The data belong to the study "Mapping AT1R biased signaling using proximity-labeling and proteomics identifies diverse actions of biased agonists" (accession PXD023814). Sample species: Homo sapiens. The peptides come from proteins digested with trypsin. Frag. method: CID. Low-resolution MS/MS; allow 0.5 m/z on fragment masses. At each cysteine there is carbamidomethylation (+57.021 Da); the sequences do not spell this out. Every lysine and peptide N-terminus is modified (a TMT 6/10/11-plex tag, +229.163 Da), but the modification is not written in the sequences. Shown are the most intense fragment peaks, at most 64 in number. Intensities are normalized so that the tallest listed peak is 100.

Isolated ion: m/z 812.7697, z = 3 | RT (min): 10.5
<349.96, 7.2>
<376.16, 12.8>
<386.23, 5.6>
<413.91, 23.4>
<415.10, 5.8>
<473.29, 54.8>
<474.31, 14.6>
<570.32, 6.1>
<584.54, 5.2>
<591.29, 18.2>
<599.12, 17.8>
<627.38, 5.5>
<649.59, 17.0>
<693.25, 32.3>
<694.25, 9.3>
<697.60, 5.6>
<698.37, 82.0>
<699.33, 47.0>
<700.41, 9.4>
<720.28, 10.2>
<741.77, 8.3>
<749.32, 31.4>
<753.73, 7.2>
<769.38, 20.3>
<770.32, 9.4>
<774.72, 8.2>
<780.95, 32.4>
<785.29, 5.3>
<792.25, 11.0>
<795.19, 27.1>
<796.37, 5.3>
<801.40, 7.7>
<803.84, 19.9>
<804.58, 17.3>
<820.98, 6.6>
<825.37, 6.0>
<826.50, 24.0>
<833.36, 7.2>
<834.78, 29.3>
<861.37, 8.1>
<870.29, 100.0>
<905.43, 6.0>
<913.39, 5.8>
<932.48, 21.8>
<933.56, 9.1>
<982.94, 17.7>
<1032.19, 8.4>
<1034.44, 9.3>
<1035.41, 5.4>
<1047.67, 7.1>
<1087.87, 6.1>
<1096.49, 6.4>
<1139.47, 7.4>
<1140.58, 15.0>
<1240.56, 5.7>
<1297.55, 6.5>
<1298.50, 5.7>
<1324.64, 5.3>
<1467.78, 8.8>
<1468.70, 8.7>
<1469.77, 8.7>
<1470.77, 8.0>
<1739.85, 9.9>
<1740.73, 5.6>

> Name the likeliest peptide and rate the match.
RPEVDSPGETPSWAPQPK [secure]

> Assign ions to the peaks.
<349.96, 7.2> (y4^2+)
<376.16, 12.8> (y1)
<386.23, 5.6> (b1)
<413.91, 23.4> (b5^2+)
<415.10, 5.8> (?)
<473.29, 54.8> (y2)
<474.31, 14.6> (y2 iso1)
<570.32, 6.1> (y8^2+)
<584.54, 5.2> (?)
<591.29, 18.2> (?)
<599.12, 17.8> (b9^2+)
<627.38, 5.5> (?)
<649.59, 17.0> (b10^2+)
<693.25, 32.3> (?)
<694.25, 9.3> (?)
<697.60, 5.6> (?)
<698.37, 82.0> (y4)
<699.33, 47.0> (y4 iso1)
<700.41, 9.4> (?)
<720.28, 10.2> (?)
<741.77, 8.3> (b12^2+)
<749.32, 31.4> (?)
<753.73, 7.2> (?)
<769.38, 20.3> (y5)
<770.32, 9.4> (y5 iso1)
<774.72, 8.2> (?)
<780.95, 32.4> (?)
<785.29, 5.3> (?)
<792.25, 11.0> (?)
<795.19, 27.1> (?)
<796.37, 5.3> (?)
<801.40, 7.7> (?)
<803.84, 19.9> (?)
<804.58, 17.3> (?)
<820.98, 6.6> (?)
<825.37, 6.0> (b13-H2O^2+)
<826.50, 24.0> (b5)
<833.36, 7.2> (?)
<834.78, 29.3> (b13^2+)
<861.37, 8.1> (b14-NH3^2+ or b14-H2O^2+)
<870.29, 100.0> (b14^2+)
<905.43, 6.0> (?)
<913.39, 5.8> (?)
<932.48, 21.8> (?)
<933.56, 9.1> (?)
<982.94, 17.7> (b16^2+)
<1032.19, 8.4> (?)
<1034.44, 9.3> (?)
<1035.41, 5.4> (?)
<1047.67, 7.1> (?)
<1087.87, 6.1> (?)
<1096.49, 6.4> (?)
<1139.47, 7.4> (y8)
<1140.58, 15.0> (?)
<1240.56, 5.7> (y9)
<1297.55, 6.5> (b10)
<1298.50, 5.7> (b10 iso1)
<1324.64, 5.3> (?)
<1467.78, 8.8> (?)
<1468.70, 8.7> (?)
<1469.77, 8.7> (?)
<1470.77, 8.0> (?)
<1739.85, 9.9> (?)
<1740.73, 5.6> (?)

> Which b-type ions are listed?
b1, b5, b9, b10, b12, b13, b14 and b16.

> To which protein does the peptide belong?
Uncharacterized protein KIAA1671 (KIAA1671, Q9BY89), residues 1739 to 1756.

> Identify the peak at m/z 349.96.
The signal at m/z 349.96 is annotated y4^2+: the last 4 residues (PQPK), charge 2+.

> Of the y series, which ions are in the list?
y1, y2, y4, y5, y8 and y9.